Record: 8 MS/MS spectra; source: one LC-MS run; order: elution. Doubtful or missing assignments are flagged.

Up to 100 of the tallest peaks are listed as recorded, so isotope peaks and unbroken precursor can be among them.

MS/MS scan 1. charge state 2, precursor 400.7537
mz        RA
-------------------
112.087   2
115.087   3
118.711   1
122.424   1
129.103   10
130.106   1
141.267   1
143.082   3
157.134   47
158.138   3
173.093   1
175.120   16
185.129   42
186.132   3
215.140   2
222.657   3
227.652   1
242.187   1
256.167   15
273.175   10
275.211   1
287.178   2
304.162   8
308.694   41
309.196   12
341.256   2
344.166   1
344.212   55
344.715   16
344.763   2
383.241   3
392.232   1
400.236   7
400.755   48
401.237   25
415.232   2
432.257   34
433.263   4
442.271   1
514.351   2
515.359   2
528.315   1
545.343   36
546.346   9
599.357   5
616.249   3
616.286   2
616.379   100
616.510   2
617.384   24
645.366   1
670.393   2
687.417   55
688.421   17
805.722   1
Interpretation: LAALKER
Estimated probability: 90%
Other possibilities: IAAIKER (confidence 5%)
The I/L forms fit the peaks equally well.
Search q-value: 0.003
Marked peaks under the best match:
| m/z | ion |
|---|---|
| 616.379 | y5 |
| 344.212 | y6^2 |
| 687.417 | y6 |
| 400.755 | p^2 |
| 157.134 | a2 |
| 185.129 | b2 |
| 308.694 | y5^2 |
| 545.343 | y4 |
| 432.257 | y3 |
| 617.384 | y5 iso1 |
| 688.421 | y6 iso1 |
| 344.715 | y6^2 iso1 |
| 175.120 | y1 |
| 256.167 | b3 |
| 309.196 | y5^2 iso1 |
| 273.175 | y4^2 |
| 546.346 | y4 iso1 |
| 304.162 | y2 |
| 599.357 | y5-NH3 |
| 433.263 | y3 iso1 |
| 115.087 | int AA-CO |
| 143.082 | int AA |
| 186.132 | b2 iso1 |
| 158.138 | a2 iso1 |
| 670.393 | y6-NH3 |
| 415.232 | y3-NH3 |
| 112.087 | R-NH3 immonium |
| 528.315 | y4-NH3 |
| 242.187 | int LK |

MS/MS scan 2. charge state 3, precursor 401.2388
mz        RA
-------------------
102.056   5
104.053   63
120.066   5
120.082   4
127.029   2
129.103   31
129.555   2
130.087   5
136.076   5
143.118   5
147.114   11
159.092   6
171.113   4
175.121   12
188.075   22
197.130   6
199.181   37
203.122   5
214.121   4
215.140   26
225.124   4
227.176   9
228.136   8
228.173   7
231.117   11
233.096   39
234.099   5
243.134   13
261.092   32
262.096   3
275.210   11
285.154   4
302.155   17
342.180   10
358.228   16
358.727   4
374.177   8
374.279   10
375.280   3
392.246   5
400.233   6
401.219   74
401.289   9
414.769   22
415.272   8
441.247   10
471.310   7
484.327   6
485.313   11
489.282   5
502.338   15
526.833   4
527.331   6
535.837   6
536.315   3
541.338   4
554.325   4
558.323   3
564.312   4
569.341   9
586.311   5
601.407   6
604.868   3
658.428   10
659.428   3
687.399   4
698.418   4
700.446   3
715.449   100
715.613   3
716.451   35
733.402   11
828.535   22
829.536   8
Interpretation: MLELGRTILR
Estimated probability: 45%
Marked peaks:
| m/z | ion |
|---|---|
| 715.449 | y6 |
| 104.053 | M immonium |
| 716.451 | y6 iso1 |
| 828.535 | y7 |
| 414.769 | y7^2 |
| 358.228 | y6^2 |
| 502.338 | y4 |
| 243.134 | int LE |
| 175.121 | y1 |
| 485.313 | y4-NH3 |
| 342.180 | b6-NH3^2 |
| 658.428 | y5 |
| 829.536 | y7 iso1 |
| 415.272 | y7^2 iso1 |
| 374.177 | b3 |
| 484.327 | y4-H2O |
| 527.331 | y9-NH3^2 |
| 535.837 | y9^2 |
| 143.118 | int LG-CO |
| 102.056 | E immonium |
| 171.113 | int LG |
| 698.418 | y6-NH3 |
| 526.833 | y9-H2O^2 |
| 358.727 | y6^2 iso1 |
| 659.428 | y5 iso1 |

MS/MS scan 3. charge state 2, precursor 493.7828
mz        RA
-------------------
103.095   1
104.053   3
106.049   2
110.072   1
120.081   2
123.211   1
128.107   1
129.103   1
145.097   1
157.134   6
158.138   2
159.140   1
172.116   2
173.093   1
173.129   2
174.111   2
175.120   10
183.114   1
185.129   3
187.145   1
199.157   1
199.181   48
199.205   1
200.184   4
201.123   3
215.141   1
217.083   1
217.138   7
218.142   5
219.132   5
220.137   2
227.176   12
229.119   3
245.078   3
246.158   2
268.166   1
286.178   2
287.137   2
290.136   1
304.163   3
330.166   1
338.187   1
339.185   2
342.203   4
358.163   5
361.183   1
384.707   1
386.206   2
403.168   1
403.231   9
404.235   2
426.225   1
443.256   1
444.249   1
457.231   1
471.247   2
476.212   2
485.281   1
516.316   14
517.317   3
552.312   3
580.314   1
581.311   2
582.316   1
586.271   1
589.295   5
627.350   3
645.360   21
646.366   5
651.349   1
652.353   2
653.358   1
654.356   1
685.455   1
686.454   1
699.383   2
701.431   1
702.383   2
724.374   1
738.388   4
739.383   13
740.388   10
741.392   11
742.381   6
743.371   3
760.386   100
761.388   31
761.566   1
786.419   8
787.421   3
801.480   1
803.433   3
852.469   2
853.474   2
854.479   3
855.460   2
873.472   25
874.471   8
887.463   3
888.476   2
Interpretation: LLDEIVER
Estimated probability: 99%
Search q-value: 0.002
Marked peaks:
| m/z | ion |
|---|---|
| 760.386 | y6 |
| 199.181 | a2 |
| 761.388 | y6 iso1 |
| 873.472 | y7 |
| 645.360 | y5 |
| 516.316 | y4 |
| 227.176 | b2 |
| 175.120 | y1 |
| 403.231 | y3 |
| 874.471 | y7 iso1 |
| 742.381 | y6-H2O |
| 358.163 | int LDE |
| 646.366 | y5 iso1 |
| 342.203 | b3 |
| 200.184 | a2 iso1 |
| 201.123 | int LD-CO |
| 229.119 | int LD |
| 245.078 | int DE |
| 517.317 | y4 iso1 |
| 627.350 | y5-H2O |
| 304.163 | y2 |
| 855.460 | y7-H2O |
| 471.247 | b4 |
| 287.137 | y2-NH3 |
| 404.235 | y3 iso1 |
| 386.206 | y3-NH3 |
| 457.231 | int DEIV |
| 217.083 | int DE-CO |

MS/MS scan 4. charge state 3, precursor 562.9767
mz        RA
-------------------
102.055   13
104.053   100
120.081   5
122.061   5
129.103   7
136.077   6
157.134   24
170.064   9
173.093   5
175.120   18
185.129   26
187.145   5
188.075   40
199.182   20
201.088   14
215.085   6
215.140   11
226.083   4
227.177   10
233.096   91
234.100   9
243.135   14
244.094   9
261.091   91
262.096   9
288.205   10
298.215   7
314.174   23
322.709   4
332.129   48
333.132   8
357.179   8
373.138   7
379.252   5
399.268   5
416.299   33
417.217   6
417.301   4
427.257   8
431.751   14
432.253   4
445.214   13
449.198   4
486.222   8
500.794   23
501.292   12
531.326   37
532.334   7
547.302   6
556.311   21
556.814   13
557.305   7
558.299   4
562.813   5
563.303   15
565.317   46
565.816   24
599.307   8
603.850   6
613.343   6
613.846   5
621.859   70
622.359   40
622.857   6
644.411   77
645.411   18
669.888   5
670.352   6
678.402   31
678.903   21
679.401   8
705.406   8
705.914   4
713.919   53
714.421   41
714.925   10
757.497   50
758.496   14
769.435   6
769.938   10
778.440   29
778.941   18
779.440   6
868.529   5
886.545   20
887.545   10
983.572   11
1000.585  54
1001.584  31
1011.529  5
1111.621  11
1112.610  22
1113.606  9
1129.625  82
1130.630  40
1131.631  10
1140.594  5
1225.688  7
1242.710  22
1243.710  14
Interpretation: not identified

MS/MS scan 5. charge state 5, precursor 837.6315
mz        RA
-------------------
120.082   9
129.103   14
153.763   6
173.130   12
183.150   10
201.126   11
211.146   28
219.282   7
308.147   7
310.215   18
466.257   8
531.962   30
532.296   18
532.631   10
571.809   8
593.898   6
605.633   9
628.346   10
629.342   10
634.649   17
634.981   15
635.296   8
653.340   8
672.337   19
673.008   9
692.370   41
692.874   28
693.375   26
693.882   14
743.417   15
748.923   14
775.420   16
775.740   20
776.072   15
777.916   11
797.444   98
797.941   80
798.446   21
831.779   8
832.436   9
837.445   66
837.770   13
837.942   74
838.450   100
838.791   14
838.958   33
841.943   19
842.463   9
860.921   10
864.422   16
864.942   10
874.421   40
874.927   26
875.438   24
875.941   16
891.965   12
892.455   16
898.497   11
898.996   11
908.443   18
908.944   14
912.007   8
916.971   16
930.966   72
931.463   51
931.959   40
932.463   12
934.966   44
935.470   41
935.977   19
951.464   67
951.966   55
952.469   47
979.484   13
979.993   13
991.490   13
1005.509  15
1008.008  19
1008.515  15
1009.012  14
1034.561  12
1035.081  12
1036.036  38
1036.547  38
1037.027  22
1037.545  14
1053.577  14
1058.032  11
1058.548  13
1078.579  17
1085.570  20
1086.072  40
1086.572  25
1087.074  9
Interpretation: not identified

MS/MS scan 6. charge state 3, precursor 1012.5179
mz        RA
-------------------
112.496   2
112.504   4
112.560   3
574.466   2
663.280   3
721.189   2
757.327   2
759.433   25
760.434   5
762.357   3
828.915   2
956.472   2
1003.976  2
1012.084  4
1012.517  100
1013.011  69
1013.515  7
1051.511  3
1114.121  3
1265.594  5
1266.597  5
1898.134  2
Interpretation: unassigned

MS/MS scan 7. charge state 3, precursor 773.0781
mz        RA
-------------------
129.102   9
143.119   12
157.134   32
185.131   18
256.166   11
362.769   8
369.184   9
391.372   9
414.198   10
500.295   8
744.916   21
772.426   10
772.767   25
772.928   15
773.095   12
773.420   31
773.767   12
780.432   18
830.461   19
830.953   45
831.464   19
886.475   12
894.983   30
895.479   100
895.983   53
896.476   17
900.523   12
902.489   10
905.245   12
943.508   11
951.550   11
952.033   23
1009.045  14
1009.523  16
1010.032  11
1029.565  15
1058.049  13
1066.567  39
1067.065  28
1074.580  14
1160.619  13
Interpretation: unassigned

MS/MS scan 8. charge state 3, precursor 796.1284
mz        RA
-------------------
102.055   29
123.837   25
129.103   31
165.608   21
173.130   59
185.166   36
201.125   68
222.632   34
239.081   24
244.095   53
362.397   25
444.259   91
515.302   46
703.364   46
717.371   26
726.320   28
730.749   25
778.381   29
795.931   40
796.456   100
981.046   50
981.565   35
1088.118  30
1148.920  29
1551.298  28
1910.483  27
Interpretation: unassigned

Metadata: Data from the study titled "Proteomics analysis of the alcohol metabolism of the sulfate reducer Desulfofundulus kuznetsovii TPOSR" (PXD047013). Species sampled: Desulfofundulus sp. TPOSR. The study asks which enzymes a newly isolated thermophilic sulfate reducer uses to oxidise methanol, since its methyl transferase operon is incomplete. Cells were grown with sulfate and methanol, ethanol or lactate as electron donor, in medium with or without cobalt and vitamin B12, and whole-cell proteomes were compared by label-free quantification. Protein cleavage by trypsin. The mass spectrometer used was Orbitrap Exploris 480, with HCD as the fragmentation method.